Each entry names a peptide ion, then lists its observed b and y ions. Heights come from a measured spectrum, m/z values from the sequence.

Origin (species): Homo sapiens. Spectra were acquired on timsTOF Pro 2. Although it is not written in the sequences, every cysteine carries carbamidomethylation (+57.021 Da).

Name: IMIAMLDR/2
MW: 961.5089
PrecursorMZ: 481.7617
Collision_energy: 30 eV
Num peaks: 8
245.132 85 b2
290.146 54 y2
358.216 58 b3
403.230 51 y3
534.270 86 y4
605.308 46 y5
718.392 100 y6
849.432 50 y7

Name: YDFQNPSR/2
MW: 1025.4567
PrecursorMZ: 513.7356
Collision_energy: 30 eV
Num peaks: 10
279.098 57 b2
359.204 56 y3
426.166 48 b3
473.247 40 y4
554.225 79 b4
601.305 59 y5
668.267 43 b5
748.374 35 y6
765.320 52 b6
863.401 100 y7

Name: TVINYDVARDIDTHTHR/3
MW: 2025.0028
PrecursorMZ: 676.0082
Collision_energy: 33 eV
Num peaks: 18
314.207 18 b3
413.226 24 y3
428.250 19 b4
440.225 34 y7 2+
550.284 22 y4
591.314 17 b5
651.332 43 y5
660.842 27 y11 2+
718.355 29 y12 2+
766.359 24 y6
799.887 27 y13 2+
805.409 28 b7
856.909 100 y14 2+
857.923 25 b15 2+
913.451 51 y15 2+
962.985 31 y16 2+
994.470 15 y8
1375.685 13 b12

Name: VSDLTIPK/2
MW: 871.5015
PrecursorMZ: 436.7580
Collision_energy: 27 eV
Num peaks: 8
244.166 50 y2
357.250 53 y3
415.219 67 b4
458.297 36 y4
571.381 46 y5
629.350 51 b6
686.408 35 y6
773.440 100 y7

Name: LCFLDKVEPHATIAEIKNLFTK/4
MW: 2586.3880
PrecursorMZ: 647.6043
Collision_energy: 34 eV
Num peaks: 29
248.160 47 y2
274.122 40 b2
375.729 60 y6 2+
421.190 47 b3
432.271 100 y7 2+
534.274 36 b4
622.356 76 y5
639.377 87 y11 2+
655.832 81 b11 2+
674.895 89 y12 2+
706.356 33 b12 2+
743.425 43 y13 2+
750.451 72 y6
762.898 53 b13 2+
777.396 22 b6
791.951 65 y14 2+
798.416 55 b14 2+
856.473 27 y15 2+
862.937 44 b15 2+
863.535 38 y7
876.465 32 b7
919.479 16 b16 2+
992.578 25 y8
1005.507 19 b8
1027.568 25 y18 2+
1063.615 45 y9
1084.110 6 y19 2+
1102.560 12 b9
1277.746 20 y11

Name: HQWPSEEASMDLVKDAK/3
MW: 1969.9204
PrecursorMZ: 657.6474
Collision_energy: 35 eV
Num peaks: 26
266.125 74 b2
394.729 60 y7 2+
447.691 100 b7 2+
452.204 73 b3
460.250 93 y8 2+
461.272 90 y4
483.209 41 b8 2+
539.284 64 y10 2+
549.257 29 b4
560.340 50 y5
636.289 84 b5
673.424 54 y6
760.369 28 y14 2+
765.331 63 b6
788.451 49 y7
853.409 98 y15 2+
877.396 73 b15 2+
894.374 98 b7
919.492 71 y8
965.411 45 b8
1006.524 18 y9
1052.443 25 b9
1077.561 31 y10
1298.511 51 b11
1411.595 7 b12
1422.678 19 y13

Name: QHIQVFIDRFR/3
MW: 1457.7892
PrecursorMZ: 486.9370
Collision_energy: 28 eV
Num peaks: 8
239.648 79 y3 2+
427.238 70 y6 2+
476.772 85 y7 2+
540.801 72 y8 2+
597.343 100 y9 2+
606.336 29 b5
665.873 76 y10 2+
1193.679 60 y9

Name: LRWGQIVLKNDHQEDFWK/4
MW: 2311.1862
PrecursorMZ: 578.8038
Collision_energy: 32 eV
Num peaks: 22
333.192 98 y2
456.272 10 b3
513.293 86 b4
595.287 23 y4
604.867 66 b10 2+
609.762 100 y9 2+
641.352 63 b5
662.380 71 b11 2+
673.810 92 y10 2+
724.330 99 y5
730.352 82 y11 2+
730.910 60 b12 2+
754.436 72 b6
779.886 55 y12 2+
836.428 85 y13 2+
852.389 65 y6
853.504 35 b7
966.588 69 b8
989.448 49 y7
990.508 9 b16 2+
1094.683 54 b9
1218.517 35 y9